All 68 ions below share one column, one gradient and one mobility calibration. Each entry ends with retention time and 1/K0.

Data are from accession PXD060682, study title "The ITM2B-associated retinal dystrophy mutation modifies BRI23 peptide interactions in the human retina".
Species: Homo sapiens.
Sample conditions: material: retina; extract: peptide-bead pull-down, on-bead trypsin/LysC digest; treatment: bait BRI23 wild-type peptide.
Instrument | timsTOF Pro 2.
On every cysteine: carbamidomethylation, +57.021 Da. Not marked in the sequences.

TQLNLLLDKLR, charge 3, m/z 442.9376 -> 1/K0 0.785, RT 35.8 min
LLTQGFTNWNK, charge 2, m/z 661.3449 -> 1/K0 0.959, RT 29.8 min
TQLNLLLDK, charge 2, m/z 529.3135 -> 1/K0 0.883, RT 30.6 min
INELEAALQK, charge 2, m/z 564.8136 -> 1/K0 0.897, RT 25.6 min
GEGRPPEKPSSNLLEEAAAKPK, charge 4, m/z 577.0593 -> 1/K0 0.900, RT 16.5 min
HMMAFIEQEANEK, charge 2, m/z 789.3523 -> 1/K0 1.059, RT 23.8 min
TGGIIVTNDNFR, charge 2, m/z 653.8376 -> 1/K0 0.960, RT 22.9 min
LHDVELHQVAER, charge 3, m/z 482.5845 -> 1/K0 0.805, RT 12.1 min
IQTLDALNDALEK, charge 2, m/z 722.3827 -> 1/K0 1.009, RT 32.4 min
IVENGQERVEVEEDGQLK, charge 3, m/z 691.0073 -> 1/K0 0.960, RT 16.2 min
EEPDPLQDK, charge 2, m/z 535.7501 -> 1/K0 0.836, RT 12.9 min
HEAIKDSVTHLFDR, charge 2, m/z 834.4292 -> 1/K0 1.111, RT 23.4 min
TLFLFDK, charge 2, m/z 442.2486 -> 1/K0 0.788, RT 34.7 min
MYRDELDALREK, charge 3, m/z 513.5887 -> 1/K0 0.823, RT 19.1 min
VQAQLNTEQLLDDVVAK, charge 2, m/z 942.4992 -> 1/K0 1.179, RT 39.0 min
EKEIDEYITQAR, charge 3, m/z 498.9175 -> 1/K0 0.797, RT 19.7 min
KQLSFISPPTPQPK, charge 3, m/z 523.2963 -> 1/K0 0.855, RT 23.9 min
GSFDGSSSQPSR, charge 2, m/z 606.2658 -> 1/K0 0.880, RT 7.3 min
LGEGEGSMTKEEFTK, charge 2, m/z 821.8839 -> 1/K0 1.085, RT 14.3 min
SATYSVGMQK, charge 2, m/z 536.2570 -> 1/K0 0.854, RT 11.7 min
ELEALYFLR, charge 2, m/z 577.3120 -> 1/K0 0.938, RT 40.1 min
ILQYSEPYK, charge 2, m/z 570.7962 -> 1/K0 0.908, RT 18.1 min
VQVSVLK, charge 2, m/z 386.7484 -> 1/K0 0.761, RT 15.6 min
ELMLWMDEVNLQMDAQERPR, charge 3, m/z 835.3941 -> 1/K0 1.031, RT 41.5 min
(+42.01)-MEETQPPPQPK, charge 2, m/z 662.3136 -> 1/K0 0.963, RT 15.4 min
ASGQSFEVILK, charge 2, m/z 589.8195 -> 1/K0 0.912, RT 29.0 min
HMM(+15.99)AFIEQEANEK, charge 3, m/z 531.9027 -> 1/K0 0.840, RT 17.4 min
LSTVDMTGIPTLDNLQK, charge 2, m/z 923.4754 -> 1/K0 1.128, RT 36.2 min
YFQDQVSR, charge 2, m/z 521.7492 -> 1/K0 0.852, RT 11.7 min
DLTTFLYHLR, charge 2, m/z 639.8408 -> 1/K0 0.972, RT 41.2 min
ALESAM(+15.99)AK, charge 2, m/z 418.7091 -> 1/K0 0.755, RT 12.7 min
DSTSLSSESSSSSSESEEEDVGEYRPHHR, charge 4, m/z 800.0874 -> 1/K0 0.982, RT 13.0 min
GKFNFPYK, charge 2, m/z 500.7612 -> 1/K0 0.824, RT 20.1 min
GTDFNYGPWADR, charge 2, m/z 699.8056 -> 1/K0 0.959, RT 29.7 min
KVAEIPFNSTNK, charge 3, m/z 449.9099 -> 1/K0 0.761, RT 16.3 min
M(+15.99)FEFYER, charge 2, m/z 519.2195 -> 1/K0 0.845, RT 24.0 min
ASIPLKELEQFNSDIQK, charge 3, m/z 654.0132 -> 1/K0 0.897, RT 35.0 min
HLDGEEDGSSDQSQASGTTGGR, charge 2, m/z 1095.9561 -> 1/K0 1.200, RT 6.3 min
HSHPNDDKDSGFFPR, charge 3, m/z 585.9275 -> 1/K0 0.862, RT 12.3 min
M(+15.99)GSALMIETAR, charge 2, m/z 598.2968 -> 1/K0 0.912, RT 24.0 min
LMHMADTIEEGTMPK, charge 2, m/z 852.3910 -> 1/K0 1.095, RT 23.7 min
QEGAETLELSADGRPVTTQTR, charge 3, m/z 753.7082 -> 1/K0 1.015, RT 20.6 min
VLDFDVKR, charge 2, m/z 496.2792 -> 1/K0 0.858, RT 19.4 min
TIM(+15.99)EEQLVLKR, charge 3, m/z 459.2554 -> 1/K0 0.759, RT 24.4 min
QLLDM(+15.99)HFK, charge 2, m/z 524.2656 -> 1/K0 0.874, RT 25.8 min
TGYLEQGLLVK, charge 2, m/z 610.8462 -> 1/K0 0.941, RT 29.4 min
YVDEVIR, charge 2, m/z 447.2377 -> 1/K0 0.795, RT 14.5 min
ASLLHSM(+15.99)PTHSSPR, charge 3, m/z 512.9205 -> 1/K0 0.802, RT 8.3 min
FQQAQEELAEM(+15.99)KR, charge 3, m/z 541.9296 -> 1/K0 0.839, RT 18.8 min
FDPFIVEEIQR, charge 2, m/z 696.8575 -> 1/K0 0.984, RT 38.0 min
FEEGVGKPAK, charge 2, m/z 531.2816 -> 1/K0 0.859, RT 7.6 min
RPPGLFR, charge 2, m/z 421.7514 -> 1/K0 0.785, RT 13.7 min
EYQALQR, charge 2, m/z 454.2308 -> 1/K0 0.796, RT 9.7 min
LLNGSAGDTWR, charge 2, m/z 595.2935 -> 1/K0 0.908, RT 20.6 min
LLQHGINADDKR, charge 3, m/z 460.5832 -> 1/K0 0.782, RT 7.9 min
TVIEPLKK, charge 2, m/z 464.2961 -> 1/K0 0.834, RT 11.4 min
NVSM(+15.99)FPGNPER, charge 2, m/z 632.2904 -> 1/K0 0.906, RT 14.9 min
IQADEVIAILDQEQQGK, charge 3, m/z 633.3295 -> 1/K0 0.924, RT 40.7 min
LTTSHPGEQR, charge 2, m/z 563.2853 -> 1/K0 0.873, RT 5.1 min
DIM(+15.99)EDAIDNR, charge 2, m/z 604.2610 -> 1/K0 0.919, RT 13.6 min
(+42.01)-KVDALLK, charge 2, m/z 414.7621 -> 1/K0 0.774, RT 26.2 min
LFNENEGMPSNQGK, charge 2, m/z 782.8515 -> 1/K0 1.027, RT 16.4 min
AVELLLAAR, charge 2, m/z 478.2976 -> 1/K0 0.841, RT 21.2 min
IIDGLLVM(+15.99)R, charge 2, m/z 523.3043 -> 1/K0 0.858, RT 34.7 min
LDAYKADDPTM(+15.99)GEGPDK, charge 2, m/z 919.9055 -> 1/K0 1.134, RT 14.3 min
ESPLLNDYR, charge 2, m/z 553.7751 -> 1/K0 0.900, RT 20.2 min
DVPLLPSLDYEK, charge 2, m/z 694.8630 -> 1/K0 0.999, RT 36.3 min
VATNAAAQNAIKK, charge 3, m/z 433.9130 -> 1/K0 0.781, RT 7.8 min